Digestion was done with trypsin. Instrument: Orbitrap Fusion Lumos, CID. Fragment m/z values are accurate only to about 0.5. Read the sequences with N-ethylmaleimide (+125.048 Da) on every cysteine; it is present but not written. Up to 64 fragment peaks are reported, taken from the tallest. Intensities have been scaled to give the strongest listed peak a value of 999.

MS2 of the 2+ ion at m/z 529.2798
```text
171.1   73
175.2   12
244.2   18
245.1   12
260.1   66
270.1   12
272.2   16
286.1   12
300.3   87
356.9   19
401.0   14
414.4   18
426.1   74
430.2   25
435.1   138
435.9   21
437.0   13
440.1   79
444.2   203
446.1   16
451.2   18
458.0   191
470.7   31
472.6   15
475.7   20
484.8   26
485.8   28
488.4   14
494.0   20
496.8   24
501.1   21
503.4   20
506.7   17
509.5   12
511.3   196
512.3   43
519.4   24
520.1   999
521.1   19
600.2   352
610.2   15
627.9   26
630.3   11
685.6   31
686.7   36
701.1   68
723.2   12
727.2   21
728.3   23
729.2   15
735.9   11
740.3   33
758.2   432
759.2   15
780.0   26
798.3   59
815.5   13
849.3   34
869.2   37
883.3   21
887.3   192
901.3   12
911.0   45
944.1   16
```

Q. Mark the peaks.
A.
mz,ion
260.1,y2
600.2,y5
701.1,y6
758.2,y7
887.3,y8
444.2,y8²⁺
171.1,b2
458.0,b5
798.3,b8
740.3,y7-H2O
869.2,y8-H2O
435.1,y8-H2O²⁺
440.1,b5-H2O
883.3,a9
300.3,b3 or y5²⁺
520.1,precursor-H2O²⁺
759.2,y7 M+1

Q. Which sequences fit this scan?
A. GLEGTPNELK
Match probability: 99%
Other contenders: none

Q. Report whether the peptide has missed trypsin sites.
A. No site was missed.